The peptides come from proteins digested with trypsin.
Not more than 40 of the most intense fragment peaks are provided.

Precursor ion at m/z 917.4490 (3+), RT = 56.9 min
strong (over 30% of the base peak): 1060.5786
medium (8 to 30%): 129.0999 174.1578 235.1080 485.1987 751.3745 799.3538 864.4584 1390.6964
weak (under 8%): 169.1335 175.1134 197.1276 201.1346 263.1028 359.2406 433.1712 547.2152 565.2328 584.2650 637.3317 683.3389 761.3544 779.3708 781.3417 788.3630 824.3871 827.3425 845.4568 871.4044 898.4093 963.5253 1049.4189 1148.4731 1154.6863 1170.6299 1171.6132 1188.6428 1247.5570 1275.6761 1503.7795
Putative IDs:
* DFSTNPNSADVVLN(deam)SQPVLNYDALR | 98%
Elemental formula: C119H184N32O43
Calculated monoisotopic mass: 2749.3195 Da
Share of listed intensity explained: 73%
Backbone bonds with an ion: 12 of 24
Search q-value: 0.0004
Stretches of unproven order: D1-F2, S3-D10, Y21-D22, A23-R25
Fragment annotation: 169.13 int PV-CO; 197.13 int PV; 235.11 a2; 263.10 b2; 359.24 y3; 433.17 b4-H2O; 485.20 int PNSAD; 547.22 b5-H2O; 584.27 int PNSADV; 637.33 y5; 751.37 y6; 864.46 y7; 963.53 y8; 1049.42 b10; 1060.58 y9; 1170.63 y10-H2O; 1171.61 y10-NH3; 1188.64 y10; 1247.56 b12; 1275.68 y11; 1390.70 y12; 1503.78 y13